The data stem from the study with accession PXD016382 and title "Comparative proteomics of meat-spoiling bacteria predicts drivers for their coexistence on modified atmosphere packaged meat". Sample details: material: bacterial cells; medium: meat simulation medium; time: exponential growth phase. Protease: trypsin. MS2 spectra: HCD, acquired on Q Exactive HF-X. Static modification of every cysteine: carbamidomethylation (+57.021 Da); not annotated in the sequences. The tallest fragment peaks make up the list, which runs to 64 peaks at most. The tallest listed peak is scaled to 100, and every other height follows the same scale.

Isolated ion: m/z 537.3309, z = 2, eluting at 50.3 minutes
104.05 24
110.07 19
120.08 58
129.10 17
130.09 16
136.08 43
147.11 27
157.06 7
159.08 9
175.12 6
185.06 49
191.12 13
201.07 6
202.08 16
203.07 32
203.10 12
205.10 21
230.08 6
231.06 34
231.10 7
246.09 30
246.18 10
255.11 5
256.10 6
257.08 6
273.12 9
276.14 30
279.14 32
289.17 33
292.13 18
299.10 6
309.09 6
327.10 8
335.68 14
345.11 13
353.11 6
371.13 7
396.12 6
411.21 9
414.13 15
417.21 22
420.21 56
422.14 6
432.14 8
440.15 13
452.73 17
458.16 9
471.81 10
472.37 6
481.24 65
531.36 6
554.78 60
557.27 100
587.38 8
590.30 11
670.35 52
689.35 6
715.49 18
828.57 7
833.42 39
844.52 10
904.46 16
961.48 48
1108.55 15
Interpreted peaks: [(147.11, "y1"), (246.18, "y2"), (587.38, "y5"), (828.57, "y7"), (471.81, "y8++"), (246.09, "b2"), (129.10, "y1-H2O"), (130.09, "y1-NH3"), (104.05, "Imm-M")]
Possible sequences:
1. MNIKDLLVK | 0.90
Mods: none; Chemical formula: C48H88N12O13S; Bonds covered: 5 of 8; Taxon: Carnobacterium maltaromaticum; Residues the ladder does not order: I3-K4, D5-L7
Looks chimeric with: DDNSAFGAYLHMGGR (3+, m/z 537.58): y1 175.12, b2 231.06, y3 289.17, b3 345.11, y4 420.21, b4 432.14, y5 557.27, y6 670.35, y7 833.42, y8 904.46, y9 961.48, y10 1108.55